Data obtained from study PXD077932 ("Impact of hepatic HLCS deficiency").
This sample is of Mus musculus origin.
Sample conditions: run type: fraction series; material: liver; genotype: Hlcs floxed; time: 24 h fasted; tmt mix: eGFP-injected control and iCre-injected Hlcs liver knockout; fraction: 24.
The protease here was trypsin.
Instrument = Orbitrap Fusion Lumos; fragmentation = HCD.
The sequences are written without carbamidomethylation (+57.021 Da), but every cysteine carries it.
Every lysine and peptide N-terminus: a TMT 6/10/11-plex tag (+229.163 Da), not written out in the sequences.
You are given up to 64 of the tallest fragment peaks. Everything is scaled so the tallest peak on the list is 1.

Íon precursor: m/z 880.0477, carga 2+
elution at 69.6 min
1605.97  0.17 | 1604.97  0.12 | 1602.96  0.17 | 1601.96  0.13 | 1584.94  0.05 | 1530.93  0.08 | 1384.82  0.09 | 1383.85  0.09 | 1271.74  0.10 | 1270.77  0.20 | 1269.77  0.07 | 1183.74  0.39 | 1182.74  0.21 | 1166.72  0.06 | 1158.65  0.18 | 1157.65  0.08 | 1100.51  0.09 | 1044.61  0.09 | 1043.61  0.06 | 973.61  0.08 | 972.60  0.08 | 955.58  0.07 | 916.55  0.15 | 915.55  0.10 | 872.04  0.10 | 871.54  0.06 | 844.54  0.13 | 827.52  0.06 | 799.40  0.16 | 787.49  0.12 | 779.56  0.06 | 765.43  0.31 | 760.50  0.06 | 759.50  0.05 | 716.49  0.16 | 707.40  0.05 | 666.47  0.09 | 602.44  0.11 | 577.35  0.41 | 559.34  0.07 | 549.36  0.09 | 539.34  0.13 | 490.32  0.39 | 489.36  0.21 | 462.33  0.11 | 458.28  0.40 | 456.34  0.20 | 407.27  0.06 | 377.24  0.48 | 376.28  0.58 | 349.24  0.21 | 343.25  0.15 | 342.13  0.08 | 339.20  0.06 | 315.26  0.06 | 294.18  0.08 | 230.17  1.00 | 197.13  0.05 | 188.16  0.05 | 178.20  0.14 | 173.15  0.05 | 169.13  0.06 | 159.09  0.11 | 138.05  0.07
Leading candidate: FLSPLQQNLLK
Conf.: 0.99
Other contenders: -
Precursor error: -0.1 ppm
Explained intensity: 51%
Bonds covered: 9 of 10
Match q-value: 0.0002
Protein match: UDP-glucose:glycoprotein glucosyltransferase 1 (Uggt1, Q6P5E4)
Protein positions: 109-119
Species: Mus musculus
Observed mass: 1758.081 Da
Order not shown by the fragments: P4-L5
What each peak is: {"y1": 376.28, "y2": 489.36, "y3": 602.44, "y4": 716.49, "y5": 844.54, "y6": 972.60, "y8": 1182.74, "y9": 1269.77, "b1": 377.24, "b2": 490.32, "b3": 577.35, "b5": 787.49, "b6": 915.55, "b7": 1043.61, "b8": 1157.65, "y5-NH3": 827.52, "y6-NH3": 955.58, "b3-H2O": 559.34, "a1": 349.24, "a2": 462.33, "a3": 549.36, "a5": 759.50, "int(PLQ)": 339.20, "cleaved tag": 230.17, "y6 M+1": 973.61}